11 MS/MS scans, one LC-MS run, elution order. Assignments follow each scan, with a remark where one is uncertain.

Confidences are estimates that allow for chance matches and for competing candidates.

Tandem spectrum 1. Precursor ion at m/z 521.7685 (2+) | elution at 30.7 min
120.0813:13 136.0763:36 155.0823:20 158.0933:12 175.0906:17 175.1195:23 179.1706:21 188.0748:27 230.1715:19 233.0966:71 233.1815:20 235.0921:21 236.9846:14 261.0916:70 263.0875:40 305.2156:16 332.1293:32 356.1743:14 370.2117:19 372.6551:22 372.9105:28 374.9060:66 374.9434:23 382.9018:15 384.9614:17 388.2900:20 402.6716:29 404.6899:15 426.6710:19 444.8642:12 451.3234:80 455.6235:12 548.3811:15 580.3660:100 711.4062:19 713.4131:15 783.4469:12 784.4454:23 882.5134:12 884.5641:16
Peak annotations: none made
Suggested sequence: no confident match

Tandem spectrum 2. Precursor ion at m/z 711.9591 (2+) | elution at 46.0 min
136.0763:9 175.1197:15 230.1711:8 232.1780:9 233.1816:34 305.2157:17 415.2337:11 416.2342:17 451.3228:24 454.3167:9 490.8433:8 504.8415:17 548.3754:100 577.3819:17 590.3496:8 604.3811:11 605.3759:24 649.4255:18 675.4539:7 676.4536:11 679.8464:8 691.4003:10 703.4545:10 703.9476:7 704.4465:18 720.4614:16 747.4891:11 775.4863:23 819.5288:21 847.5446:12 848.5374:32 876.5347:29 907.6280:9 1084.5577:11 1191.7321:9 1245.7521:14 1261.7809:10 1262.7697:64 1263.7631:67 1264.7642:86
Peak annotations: 305.22 is intact tag, 451.32 is y(1), 548.38 is y(2), 604.38 is b(2), 649.43 is y(3), 819.53 is y(5)
Suggested sequence: (tmtpro)-WLGITPK(tmtpro)
Probability: 0.55

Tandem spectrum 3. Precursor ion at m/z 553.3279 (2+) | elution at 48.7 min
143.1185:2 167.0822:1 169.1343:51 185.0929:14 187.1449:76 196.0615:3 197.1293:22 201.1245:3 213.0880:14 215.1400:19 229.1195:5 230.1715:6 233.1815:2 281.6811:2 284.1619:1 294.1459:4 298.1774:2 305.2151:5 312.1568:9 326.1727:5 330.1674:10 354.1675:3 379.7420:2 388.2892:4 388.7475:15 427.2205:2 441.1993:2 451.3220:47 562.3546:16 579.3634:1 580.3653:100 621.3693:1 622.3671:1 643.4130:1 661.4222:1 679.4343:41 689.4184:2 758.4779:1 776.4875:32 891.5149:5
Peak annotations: 201.12 is a(2), 229.12 is b(2), 298.18 is internal-VTP, 305.22 is intact tag, 312.16 is b(3)-H2O, 326.17 is internal-PEV, 330.17 is b(3), 379.74 is y(4)-H2O^2, 388.75 is y(4)^2, 427.22 is b(4), 451.32 is y(1), 661.42 is y(3)-H2O, 679.43 is y(3), 758.48 is y(4)-H2O, 776.49 is y(4)
Suggested sequence: (ac)-SVTPEVK(tmtpro)
Probability: 0.35
Other contenders: (ac)-SVTPVEK(tmtpro) 0.20
Two adjacent residues could be the other way round.

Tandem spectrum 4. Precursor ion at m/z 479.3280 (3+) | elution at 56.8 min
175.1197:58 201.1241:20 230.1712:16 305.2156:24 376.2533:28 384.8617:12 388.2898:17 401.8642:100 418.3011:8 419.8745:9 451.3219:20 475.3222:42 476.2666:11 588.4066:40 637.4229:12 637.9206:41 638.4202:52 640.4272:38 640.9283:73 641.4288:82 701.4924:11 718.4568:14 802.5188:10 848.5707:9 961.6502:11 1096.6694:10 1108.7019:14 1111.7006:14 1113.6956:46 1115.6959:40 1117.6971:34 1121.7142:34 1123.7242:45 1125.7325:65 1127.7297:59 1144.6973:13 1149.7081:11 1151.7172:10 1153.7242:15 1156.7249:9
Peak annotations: 175.12 is y(1), 305.22 is intact tag, 376.25 is b(1), 475.32 is b(2), 588.41 is b(3), 701.49 is b(4), 718.46 is y(3)-NH3, 848.57 is y(4), 961.65 is y(5)
Suggested sequence: (tmtpro)-AVIIQK(tmtpro)R
Probability: 0.85
Explained intensity: 20%
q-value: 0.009

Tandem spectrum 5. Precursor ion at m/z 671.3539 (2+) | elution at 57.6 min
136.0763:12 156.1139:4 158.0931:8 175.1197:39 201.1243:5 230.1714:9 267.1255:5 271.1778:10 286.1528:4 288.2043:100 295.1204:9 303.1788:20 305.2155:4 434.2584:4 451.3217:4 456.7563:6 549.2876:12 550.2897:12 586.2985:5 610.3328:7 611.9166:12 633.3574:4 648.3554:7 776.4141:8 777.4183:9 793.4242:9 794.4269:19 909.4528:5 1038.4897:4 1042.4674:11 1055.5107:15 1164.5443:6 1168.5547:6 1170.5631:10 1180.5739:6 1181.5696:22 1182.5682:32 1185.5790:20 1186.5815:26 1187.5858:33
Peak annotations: 136.08 is immonium Y, 158.09 is y(1)-NH3, 175.12 is y(1), 271.18 is y(2)-NH3, 288.20 is y(2), 305.22 is intact tag, 434.26 is b(1), 549.29 is b(2), 648.36 is b(3), 776.41 is b(4), 793.42 is y(6)
Suggested sequence: (tmtpro)-EDVQYDLR
Probability: 0.90
Explained intensity: 39%
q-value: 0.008

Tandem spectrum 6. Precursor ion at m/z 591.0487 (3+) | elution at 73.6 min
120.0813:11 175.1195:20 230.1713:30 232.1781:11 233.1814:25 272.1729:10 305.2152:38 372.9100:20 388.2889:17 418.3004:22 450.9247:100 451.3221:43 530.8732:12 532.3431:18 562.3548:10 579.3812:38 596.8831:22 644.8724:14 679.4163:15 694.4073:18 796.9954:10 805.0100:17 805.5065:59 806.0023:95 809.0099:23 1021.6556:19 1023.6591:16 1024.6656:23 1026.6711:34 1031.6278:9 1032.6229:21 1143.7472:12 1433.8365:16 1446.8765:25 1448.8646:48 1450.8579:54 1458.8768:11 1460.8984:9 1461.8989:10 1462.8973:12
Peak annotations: 305.22 is intact tag, 418.30 is b(1), 451.32 is y(1), 532.34 is b(2), 562.35 is y(2)-NH3, 579.38 is y(2), 596.88 is b(5)^2, 694.41 is y(3)
Suggested sequence: (tmtpro)-LNK(tmtpro)LDQK(tmtpro)
Probability: 0.90
Explained intensity: 21%
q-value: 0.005

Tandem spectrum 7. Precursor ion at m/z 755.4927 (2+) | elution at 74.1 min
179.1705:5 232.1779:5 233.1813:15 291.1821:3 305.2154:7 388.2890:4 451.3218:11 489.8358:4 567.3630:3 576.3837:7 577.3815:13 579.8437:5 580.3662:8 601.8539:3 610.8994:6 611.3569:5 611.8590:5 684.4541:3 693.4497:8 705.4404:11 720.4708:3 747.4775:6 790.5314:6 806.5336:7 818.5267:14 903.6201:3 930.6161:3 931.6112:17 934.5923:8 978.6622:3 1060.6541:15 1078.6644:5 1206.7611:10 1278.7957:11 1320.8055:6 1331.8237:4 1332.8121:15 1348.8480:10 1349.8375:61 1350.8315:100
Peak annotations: 305.22 is intact tag, 451.32 is y(1), 580.37 is y(2), 693.45 is y(3), 806.53 is y(4), 930.62 is b(5)
Suggested sequence: (tmtpro)-RRSILEK(tmtpro)
Probability: 0.40
Other contenders: (tmtpro)-RRSLLEK(tmtpro) 0.40
I/L variants: identical fragment masses.

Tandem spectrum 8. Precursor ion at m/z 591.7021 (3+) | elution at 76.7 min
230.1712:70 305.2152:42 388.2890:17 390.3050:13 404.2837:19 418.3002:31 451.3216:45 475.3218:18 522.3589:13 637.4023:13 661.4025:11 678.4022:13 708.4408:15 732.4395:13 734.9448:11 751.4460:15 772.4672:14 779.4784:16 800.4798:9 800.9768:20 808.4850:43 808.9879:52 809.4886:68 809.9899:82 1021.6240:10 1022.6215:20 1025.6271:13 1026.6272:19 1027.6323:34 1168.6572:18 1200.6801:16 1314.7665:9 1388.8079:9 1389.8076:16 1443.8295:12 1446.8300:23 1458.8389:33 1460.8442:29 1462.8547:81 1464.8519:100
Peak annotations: 305.22 is intact tag, 390.31 is a(1), 418.30 is b(1), 451.32 is y(1), 475.32 is b(2), 637.40 is y(2), 678.40 is y(6)^2, 751.45 is y(3)
Suggested sequence: (tmtpro)-IGDK(tmtpro)NWK(tmtpro)
Probability: 0.85
Explained intensity: 17%
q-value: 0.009

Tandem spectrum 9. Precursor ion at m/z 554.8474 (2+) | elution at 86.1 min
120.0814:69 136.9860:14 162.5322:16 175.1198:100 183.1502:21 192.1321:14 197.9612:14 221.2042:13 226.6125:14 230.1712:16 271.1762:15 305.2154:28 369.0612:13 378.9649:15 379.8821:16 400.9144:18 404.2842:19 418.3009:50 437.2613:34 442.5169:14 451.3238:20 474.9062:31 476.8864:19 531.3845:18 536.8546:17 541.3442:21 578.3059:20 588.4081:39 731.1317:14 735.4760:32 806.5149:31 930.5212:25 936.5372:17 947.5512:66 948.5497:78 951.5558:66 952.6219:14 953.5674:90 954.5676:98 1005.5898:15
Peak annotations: 120.08 is immonium F, 175.12 is y(1), 305.22 is intact tag, 418.30 is b(1), 531.38 is b(2), 578.31 is y(5), 588.41 is b(3), 735.48 is b(4), 806.51 is b(5)
Suggested sequence: (tmtpro)-LIGFAQR
Probability: 0.85
Explained intensity: 31%
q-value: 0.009

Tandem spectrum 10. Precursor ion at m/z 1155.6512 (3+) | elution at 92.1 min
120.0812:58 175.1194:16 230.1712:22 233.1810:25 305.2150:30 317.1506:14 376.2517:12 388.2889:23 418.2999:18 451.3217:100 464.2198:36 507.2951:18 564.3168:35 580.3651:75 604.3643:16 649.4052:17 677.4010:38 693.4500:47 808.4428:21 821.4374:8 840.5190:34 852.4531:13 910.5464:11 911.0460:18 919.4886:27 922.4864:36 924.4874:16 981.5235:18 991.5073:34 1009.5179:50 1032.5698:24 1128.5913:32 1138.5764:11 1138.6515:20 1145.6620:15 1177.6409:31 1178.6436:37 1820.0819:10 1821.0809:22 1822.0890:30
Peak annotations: 120.08 is immonium F, 175.12 is y(1), 305.22 is intact tag, 418.30 is b(1), 604.36 is b(3), 910.55 is y(14)^2, 911.05 is y(14)^2 iso1, 919.49 is b(5), 1032.57 is b(6), 1145.66 is b(7), 1177.64 is y(11), 1178.64 is y(11) iso1, 1820.08 is y(14)
Suggested sequence: (tmtpro)-IGEWELIQESGVPLK(tmtpro)PLFGPGYTGIR
Probability: 0.90
Explained intensity: 28%
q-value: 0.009

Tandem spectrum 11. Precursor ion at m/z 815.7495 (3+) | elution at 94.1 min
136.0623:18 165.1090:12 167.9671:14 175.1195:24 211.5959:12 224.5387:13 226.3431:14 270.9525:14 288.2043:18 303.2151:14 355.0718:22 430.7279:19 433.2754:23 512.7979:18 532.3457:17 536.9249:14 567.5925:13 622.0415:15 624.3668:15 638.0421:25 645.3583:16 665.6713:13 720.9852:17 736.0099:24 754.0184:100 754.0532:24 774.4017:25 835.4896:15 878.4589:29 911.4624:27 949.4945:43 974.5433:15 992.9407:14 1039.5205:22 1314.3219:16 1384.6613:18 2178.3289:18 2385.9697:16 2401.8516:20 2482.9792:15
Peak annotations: 175.12 is y(1), 288.20 is y(2), 433.28 is b(1), 532.35 is b(2), 645.36 is y(5), 774.40 is y(6), 878.46 is b(6), 911.46 is y(7), 949.49 is b(7), 1039.52 is y(8)
Suggested sequence: (tmtpro)-QVDSSGAIDTQQHEEVELR
Probability: 0.99
Explained intensity: 30%
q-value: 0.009

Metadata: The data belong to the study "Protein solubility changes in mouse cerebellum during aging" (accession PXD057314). Sample source (organism): Mus musculus. The study examines how protein solubility in mouse cerebellum changes with age, profiling soluble and insoluble (insolubilome) tissue fractions. Samples were pooled in one 18-plex TMT set, and each run is one basic pH reverse phase fraction of that pooled mix. Experimental condition: run type: fraction series; material: cerebellum; fraction: 30. For digestion, trypsin was used. Spectra were recorded on Orbitrap Exploris 480 using HCD fragmentation.